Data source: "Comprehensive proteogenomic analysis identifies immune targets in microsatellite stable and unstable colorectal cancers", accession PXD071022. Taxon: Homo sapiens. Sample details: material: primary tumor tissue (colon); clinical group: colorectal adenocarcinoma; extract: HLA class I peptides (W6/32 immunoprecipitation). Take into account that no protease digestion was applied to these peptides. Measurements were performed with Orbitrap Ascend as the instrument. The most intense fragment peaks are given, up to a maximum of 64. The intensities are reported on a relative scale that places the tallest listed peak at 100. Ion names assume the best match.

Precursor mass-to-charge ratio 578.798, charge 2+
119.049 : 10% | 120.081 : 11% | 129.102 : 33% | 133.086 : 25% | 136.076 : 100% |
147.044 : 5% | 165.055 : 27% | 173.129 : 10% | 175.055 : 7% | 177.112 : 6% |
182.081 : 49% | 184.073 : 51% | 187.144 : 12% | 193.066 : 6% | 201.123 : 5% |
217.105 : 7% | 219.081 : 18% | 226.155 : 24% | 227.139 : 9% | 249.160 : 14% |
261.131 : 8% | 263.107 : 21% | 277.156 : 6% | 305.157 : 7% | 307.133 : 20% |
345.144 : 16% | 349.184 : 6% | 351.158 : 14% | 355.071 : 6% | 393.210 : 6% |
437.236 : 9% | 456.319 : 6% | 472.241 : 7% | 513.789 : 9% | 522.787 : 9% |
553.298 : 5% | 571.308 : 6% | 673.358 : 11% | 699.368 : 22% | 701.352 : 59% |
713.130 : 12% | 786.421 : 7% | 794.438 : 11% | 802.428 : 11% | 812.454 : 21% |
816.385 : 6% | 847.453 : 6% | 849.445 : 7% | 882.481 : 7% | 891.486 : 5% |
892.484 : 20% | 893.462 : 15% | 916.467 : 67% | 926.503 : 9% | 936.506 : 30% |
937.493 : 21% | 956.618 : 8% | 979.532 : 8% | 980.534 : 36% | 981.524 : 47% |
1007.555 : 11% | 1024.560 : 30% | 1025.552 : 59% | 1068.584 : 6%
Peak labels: 182.08 (y1), 345.14 (y2), 472.24 (b4), 571.31 (b5), 699.37 (b6), 812.45 (b7), 553.30 (b5-H2O), 794.44 (b7-H2O), 187.14 (a2), 136.08 (immonium Y)
Interpretation: TLEQVQLYY, probability 0.99
Formula: C54H81N11O17
Intensity explained: 22%
Backbone bonds with an ion: 5 of 8
Protein: Unconventional myosin-VIIb (MYO7B, Q6PIF6)
Species: Homo sapiens
Measured neutral mass: 1155.581 Da
Residues the ladder does not order: T1-Q4